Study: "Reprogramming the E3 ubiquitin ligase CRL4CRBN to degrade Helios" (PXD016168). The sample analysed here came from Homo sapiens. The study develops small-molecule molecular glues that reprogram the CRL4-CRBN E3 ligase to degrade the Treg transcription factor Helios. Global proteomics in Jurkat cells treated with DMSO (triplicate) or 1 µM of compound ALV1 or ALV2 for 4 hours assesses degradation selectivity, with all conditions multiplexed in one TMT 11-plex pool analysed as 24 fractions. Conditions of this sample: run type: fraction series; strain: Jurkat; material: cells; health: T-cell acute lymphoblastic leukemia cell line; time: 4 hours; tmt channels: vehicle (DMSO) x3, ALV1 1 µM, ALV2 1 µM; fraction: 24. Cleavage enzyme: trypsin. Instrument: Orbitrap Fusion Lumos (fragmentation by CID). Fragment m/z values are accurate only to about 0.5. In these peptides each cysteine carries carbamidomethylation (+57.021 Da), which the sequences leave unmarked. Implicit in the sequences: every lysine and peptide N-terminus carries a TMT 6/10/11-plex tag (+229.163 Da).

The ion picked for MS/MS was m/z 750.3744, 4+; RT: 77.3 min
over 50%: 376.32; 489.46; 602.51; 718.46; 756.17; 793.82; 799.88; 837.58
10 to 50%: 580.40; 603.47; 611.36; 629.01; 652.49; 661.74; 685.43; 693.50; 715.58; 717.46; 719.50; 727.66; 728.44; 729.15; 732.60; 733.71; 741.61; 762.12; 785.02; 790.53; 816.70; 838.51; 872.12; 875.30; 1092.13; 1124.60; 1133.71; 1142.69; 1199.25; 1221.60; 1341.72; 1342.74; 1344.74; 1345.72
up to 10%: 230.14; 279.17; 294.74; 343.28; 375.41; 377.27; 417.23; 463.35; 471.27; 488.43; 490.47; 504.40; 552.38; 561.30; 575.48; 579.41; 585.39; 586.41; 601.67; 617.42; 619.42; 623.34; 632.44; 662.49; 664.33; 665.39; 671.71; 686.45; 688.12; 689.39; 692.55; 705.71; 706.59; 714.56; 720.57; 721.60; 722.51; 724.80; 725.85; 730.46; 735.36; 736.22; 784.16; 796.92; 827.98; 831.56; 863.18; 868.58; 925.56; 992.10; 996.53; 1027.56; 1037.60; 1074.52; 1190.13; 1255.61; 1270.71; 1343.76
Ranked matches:
1) RSDGPPAACDAHQCDDAETILLK | very high, 99%
PTMs: only the fixed ones; Monoisotopic mass: 2997.4690 Da; Error: -0.2 ppm; Cleavages seen: 12 of 22; Precursor neutral mass: 2997.468 Da
Peak annotations:
mz,ion
837.58,b(21)+++
489.46,y(2)
602.51,y(3)
799.88,b(20)+++
376.32,y(1)
762.12,b(19)+++
728.44,b(18)+++
732.60,b(12)++
875.30,b(22)+++
629.01,b(10)++
1133.71,b(19)-H2O++
1142.69,b(19)++
661.74,b(16)+++
1199.25,b(20)++
685.43,b(17)+++
715.58,y(4)
872.12,y(13)++ or y(22)+++
1124.60,b(9)-NH3
1092.13,b(18)++
816.70,y(5)
603.47,y(3) M+1
294.74,b(3)++
490.47,y(2) M+1
992.10,b(16)++
664.33,b(11)++
1027.56,b(17)++
796.92,b(13)++
377.27,y(1) M+1